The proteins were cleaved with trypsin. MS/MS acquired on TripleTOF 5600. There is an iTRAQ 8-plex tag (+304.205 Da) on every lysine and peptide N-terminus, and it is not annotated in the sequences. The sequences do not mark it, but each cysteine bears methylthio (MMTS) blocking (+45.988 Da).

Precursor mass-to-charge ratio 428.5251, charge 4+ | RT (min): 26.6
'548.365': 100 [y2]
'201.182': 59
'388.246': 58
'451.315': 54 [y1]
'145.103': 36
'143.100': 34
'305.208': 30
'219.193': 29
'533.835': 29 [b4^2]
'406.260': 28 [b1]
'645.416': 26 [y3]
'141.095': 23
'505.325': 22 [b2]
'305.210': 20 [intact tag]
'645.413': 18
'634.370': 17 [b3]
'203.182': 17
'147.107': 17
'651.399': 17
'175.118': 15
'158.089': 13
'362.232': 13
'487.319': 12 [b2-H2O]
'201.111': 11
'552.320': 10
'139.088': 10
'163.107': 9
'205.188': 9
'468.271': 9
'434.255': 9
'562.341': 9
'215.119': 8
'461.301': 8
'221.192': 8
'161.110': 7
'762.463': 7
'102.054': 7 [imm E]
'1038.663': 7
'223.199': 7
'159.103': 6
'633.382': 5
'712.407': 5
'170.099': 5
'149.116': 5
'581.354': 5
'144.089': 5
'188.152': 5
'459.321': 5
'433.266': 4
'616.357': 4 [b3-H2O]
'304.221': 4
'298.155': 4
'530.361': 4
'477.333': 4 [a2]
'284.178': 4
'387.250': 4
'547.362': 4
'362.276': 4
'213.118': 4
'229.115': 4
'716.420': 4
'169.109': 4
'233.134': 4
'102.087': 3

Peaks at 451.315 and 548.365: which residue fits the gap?
A residue mass of 97.053, that of proline (P), matches the observed gap of 97.050.

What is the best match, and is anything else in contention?
TVEKPPK (prob. 0.99)

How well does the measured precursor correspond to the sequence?
Theoretical m/z 428.5275; mass error -5.5 ppm.

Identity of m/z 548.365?
Assignment for m/z 548.365: y2, i.e. the last 2 residues (PK), charge 1+.

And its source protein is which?
Spectrin beta chain, erythrocytic (SPTB, P11277), residues 349 to 355; number of other genes with the same peptide: 2.